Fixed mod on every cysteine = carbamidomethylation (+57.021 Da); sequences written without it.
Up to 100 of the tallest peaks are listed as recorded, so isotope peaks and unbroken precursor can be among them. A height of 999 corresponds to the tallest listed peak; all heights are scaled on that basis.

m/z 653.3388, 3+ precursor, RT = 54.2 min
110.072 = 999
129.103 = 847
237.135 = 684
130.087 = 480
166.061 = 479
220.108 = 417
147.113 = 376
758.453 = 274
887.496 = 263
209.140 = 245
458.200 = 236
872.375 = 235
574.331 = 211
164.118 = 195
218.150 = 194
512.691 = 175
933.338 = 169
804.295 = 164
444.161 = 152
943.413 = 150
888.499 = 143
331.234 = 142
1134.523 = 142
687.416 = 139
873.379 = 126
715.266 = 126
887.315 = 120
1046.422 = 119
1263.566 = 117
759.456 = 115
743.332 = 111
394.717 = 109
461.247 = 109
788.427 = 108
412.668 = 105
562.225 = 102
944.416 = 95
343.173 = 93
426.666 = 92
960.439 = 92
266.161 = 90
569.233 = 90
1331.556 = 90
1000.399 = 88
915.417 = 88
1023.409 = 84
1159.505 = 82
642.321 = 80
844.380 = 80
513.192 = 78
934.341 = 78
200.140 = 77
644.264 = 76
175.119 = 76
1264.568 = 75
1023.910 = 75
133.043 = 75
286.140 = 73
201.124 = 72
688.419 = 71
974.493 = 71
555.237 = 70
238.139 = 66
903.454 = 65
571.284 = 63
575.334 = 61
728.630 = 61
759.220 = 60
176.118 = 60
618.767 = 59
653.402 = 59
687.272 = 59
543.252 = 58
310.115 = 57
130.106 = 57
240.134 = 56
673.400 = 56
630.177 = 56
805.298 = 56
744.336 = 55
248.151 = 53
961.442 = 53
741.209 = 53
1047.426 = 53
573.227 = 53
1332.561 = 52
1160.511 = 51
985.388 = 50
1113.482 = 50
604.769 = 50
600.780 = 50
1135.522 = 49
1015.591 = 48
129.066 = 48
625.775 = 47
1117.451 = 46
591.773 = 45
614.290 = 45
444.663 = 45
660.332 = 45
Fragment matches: y1 at 175.119, y4 at 461.247, y5 at 574.331, y6 at 687.416, y7 at 758.453, y8 at 887.496, y9 at 1015.591, b4 at 543.252, b5 at 614.290, b6 at 743.332, b7 at 872.375, b8 at 943.413, b10++ at 600.780, b10-H2O++ at 591.773, a7 at 844.380, a8 at 915.417, y5 isotope at 575.334, y6 isotope at 688.419, b6 isotope at 744.336, y7 isotope at 759.456, b7 isotope at 873.379, y8 isotope at 888.499, b8 isotope at 944.416
Suggested sequence: ERQEAEEAKEALLQASR [0.99]
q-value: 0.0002
Species: Mus musculus
Measured neutral mass: 1956.995 Da
Residues whose order the peaks leave open: E1-E4, Q14-S16
Likely co-fragmented peptide: VHKECCHGDLLECADDRADLAK, charge 4, m/z 653.80; its peaks: y1 at 147.113, y2 at 218.150, b2 at 237.135, y3 at 331.234, y6 at 673.400, y7 at 788.427, y8 at 903.454, y9 at 974.493, y10 at 1134.523, y11 at 1263.566

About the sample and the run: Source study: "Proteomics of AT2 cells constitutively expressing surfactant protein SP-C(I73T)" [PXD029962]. The sample comes from Mus musculus. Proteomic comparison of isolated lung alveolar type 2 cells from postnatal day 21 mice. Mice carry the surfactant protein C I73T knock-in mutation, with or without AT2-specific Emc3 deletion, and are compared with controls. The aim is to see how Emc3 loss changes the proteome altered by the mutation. Conditions of this sample: strain: C57BL/6J; material: isolated lung alveolar type 2 cells; genotype: wild type (WT/CreERT). Protease for the digest: trypsin. Recorded with HCD fragmentation (instrument: Q Exactive HF).